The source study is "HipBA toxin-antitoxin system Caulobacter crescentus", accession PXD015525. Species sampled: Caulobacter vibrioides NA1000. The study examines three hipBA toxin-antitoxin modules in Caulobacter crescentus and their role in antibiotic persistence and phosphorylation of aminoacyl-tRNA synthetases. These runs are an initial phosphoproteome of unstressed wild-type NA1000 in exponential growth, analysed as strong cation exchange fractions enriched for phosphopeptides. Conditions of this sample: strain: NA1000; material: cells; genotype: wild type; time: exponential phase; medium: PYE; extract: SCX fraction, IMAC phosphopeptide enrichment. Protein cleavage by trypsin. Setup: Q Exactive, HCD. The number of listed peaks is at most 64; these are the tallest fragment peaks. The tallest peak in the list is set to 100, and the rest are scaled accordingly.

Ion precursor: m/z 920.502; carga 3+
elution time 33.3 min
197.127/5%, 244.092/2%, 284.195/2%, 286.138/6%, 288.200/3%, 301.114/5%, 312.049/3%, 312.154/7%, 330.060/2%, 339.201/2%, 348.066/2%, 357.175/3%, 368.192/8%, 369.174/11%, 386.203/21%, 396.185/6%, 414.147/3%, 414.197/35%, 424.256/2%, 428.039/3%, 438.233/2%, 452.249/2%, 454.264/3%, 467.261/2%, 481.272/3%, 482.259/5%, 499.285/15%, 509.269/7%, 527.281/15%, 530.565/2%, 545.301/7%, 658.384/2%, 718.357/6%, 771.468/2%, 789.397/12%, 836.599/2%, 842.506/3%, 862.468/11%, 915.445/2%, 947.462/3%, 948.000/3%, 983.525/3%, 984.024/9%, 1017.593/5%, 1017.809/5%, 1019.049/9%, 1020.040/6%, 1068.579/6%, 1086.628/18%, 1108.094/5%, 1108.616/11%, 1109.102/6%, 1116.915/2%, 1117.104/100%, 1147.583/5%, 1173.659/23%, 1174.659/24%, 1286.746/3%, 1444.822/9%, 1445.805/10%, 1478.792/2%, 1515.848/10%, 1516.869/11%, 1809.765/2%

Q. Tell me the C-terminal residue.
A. R (arginine).

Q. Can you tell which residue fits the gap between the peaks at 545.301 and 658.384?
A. The spacing comes out at 113.083. That corresponds to leucine or isoleucine (L/I), residue mass 113.084.

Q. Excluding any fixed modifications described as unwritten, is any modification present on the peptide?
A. No modifications to list.

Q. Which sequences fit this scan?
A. GADGLIPVAAGAGGHAGTLSPFALIQEIR
Confidence in the match: 99%

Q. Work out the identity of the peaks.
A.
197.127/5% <internal-PV>, 244.092/2% <b3>, 284.195/2% <internal-GLI>, 286.138/6% <internal-DGL>, 288.200/3% <y2>, 301.114/5% <b4>, 312.049/3% <?>, 312.154/7% <?>, 330.060/2% <?>, 339.201/2% <internal-PVAA>, 348.066/2% <?>, 357.175/3% <internal-ADGL>, 368.192/8% <?>, 369.174/11% <?>, 386.203/21% <a5>, 396.185/6% <b5-18>, 414.147/3% <?>, 414.197/35% <b5>, 424.256/2% <?>, 428.039/3% <?>, 438.233/2% <?>, 452.249/2% <?>, 454.264/3% <?>, 467.261/2% <internal-PVAAGA>, 481.272/3% <?>, 482.259/5% <?>, 499.285/15% <a6>, 509.269/7% <b6-18>, 527.281/15% <b6>, 530.565/2% <?>, 545.301/7% <y4>, 658.384/2% <y5>, 718.357/6% <?>, 771.468/2% <y6>, 789.397/12% <?>, 836.599/2% <?>, 842.506/3% <y7>, 862.468/11% <?>, 915.445/2% <?>, 947.462/3% <?>, 948.000/3% <y19^2>, 983.525/3% <y20^2>, 984.024/9% <?>, 1017.593/5% <?>, 1017.809/5% <?>, 1019.049/9% <y21^2>, 1020.040/6% <?>, 1068.579/6% <y22^2>, 1086.628/18% <y9>, 1108.094/5% <b25^2>, 1108.616/11% <?>, 1109.102/6% <?>, 1116.915/2% <?>, 1117.104/100% <y23^2>, 1147.583/5% <?>, 1173.659/23% <y10>, 1174.659/24% <y10+i>, 1286.746/3% <y11>, 1444.822/9% <y13>, 1445.805/10% <?>, 1478.792/2% <?>, 1515.848/10% <y14>, 1516.869/11% <?>, 1809.765/2% <?>

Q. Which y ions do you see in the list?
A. y2, y4, y5, y6, y7, y9, y10, y11, y13, y14, y19, y20, y21, y22 and y23.

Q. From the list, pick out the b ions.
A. b3, b4, b5, b6 and b25.